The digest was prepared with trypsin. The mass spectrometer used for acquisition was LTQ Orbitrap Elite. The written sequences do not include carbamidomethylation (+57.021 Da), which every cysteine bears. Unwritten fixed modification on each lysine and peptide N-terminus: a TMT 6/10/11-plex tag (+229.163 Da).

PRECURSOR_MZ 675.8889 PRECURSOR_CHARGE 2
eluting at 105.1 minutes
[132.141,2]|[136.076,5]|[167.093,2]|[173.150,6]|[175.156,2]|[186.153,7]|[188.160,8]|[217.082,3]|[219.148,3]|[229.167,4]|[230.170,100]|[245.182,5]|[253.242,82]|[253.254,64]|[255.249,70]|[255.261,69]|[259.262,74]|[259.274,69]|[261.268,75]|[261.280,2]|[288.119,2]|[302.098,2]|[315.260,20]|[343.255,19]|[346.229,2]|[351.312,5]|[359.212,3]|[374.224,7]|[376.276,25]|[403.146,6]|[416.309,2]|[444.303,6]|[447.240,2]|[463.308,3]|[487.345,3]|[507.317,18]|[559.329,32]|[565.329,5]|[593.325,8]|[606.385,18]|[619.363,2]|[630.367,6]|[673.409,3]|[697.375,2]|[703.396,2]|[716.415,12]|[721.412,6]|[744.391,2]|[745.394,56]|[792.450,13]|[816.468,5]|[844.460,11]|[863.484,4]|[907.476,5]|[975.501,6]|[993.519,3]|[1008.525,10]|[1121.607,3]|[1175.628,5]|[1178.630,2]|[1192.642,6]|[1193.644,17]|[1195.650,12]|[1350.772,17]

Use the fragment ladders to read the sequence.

Precursor: m/z 675.8889; charge: 2+; neutral mass: 1349.763 Da.

y-ion ladder, read starting at the C-terminus, from H2O plus a proton (19.018):
y1 376.276: +357.258 = K(+229.16)
y2 507.317: +131.041 = M
y3 606.385: +99.068 = V
y4 721.412: +115.027 = D
y5 792.450: +71.038 = A
y6 907.476: +115.026 = D
y7 1008.525: +101.049 = T
Remaining mass between the last y ion and MH+: 342.25 = L/I with the terminal +229.16

b series, read from the N-terminus, beginning at a proton (1.007):
b1 343.255: +342.248 = L/I with the terminal +229.16
b2 444.303: +101.048 = T
b3 559.329: +115.026 = D
b4 630.367: +71.038 = A
b5 745.394: +115.027 = D
b6 844.460: +99.066 = V
b7 975.501: +131.041 = M
The gap from the last b ion to the whole peptide (MH+, less water) is 357.26, which corresponds to K(+229.16)

The matched sequence, LTDADVMK, has a theoretical mass of 1349.763 Da. Caveat: nothing in these steps tells L from I.

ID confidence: near certain
Explained peaks: cleaved tag at 230.170; internal TDA at 288.119; internal DAD at 302.098; a1 at 315.260; b1 at 343.255; y1 at 376.276; internal TDAD at 403.146; a2 at 416.309; b2 at 444.303; y2 at 507.317; b3 at 559.329; y3 at 606.385; b4 at 630.367; y4-H2O at 703.396; y4 at 721.412; b5 at 745.394; y5 at 792.450; a6 at 816.468; b6 at 844.460; y6 at 907.476; b7 at 975.501; y7 at 1008.525; prec at 1350.772